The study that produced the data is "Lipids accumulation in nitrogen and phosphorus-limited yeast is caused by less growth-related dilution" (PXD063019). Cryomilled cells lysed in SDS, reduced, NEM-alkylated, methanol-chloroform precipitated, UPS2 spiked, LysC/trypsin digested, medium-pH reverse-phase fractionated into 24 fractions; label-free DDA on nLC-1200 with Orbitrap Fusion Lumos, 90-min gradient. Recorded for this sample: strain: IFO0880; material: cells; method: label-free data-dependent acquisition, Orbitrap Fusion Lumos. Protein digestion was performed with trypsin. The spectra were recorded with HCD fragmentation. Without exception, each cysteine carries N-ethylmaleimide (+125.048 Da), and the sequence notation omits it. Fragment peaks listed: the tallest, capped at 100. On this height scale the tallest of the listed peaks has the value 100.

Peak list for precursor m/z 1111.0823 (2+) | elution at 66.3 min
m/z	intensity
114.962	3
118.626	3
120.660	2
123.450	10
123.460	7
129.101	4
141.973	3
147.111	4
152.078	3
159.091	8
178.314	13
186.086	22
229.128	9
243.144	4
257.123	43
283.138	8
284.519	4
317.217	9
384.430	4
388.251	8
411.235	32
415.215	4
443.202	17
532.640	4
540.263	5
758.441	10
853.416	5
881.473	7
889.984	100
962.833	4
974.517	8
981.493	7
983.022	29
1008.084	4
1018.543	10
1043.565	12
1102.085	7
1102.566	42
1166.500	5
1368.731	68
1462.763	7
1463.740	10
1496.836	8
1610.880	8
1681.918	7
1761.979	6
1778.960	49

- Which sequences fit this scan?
  NAAWPANKPVEGIDEQLAGLK [0.99]

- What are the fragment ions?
  129.101: y1-H2O | 147.111: y1 | 159.091: imm(W) | 186.086: b2 | 229.128: a3 | 243.144: int NK | 257.123: b3 | 283.138: int PAN | 317.217: y3 | 388.251: y4 | 411.235: int PANK | 443.202: b4 | 540.263: b5 | 758.441: y7 | 853.416: b8 | 881.473: y17-NH3(2+) | 889.984: y17(2+) | 974.517: y18-NH3(2+) | 981.493: b19(2+) | 983.022: y18(2+) | 1018.543: y19(2+) | 1043.565: y10 | 1102.085: parent-H2O(2+) | 1102.566: parent-NH3(2+) | 1368.731: y13 | 1463.740: b14 | 1496.836: y14 | 1610.880: y15 | 1681.918: y16 | 1778.960: y17

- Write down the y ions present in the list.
  y1, y3, y4, y7, y10, y13, y14, y15, y16, y17, y18 and y19.